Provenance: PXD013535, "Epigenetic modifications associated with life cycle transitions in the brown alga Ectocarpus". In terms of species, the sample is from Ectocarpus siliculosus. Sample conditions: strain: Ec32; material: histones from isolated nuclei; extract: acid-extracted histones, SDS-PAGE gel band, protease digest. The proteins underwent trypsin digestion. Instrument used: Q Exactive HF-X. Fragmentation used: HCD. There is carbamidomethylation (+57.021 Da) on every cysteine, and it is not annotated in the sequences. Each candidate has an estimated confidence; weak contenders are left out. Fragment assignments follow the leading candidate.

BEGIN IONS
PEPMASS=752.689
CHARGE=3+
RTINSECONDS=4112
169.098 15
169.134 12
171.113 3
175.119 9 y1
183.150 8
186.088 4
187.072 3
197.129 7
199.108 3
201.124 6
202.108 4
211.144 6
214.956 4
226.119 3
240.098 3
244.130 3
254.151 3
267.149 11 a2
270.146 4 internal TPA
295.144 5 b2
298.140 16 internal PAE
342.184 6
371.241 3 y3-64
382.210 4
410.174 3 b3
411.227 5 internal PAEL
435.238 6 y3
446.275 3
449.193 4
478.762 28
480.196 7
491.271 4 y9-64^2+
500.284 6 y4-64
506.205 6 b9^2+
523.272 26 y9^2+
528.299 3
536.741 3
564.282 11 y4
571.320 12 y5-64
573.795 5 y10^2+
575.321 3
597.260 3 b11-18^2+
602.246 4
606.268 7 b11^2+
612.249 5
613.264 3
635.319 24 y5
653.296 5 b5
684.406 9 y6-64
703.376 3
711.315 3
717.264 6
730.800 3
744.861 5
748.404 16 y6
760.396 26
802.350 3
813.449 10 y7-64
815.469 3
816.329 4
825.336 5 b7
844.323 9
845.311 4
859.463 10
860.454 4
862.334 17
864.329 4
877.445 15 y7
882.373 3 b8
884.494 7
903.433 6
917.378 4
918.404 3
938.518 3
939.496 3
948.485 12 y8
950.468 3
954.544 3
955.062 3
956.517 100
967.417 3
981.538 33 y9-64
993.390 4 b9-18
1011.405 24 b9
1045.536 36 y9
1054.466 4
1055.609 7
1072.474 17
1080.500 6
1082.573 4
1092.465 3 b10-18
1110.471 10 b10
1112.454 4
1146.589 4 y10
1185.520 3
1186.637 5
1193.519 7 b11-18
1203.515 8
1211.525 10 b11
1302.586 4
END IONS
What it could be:
1. FFDKDGDGEVTPAELAEIM[+15.9949]R | 99%
Calculated monoisotopic mass: 2255.0416 Da; Matched intensity: 44%; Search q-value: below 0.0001; Protein: Calmodulin (Esi_0271_0046, D8LJU6); Taxon: Ectocarpus siliculosus; Measured neutral mass: 2255.045 Da; Order not fixed by the main ion series: K4-D5, G6-D7, I18-M19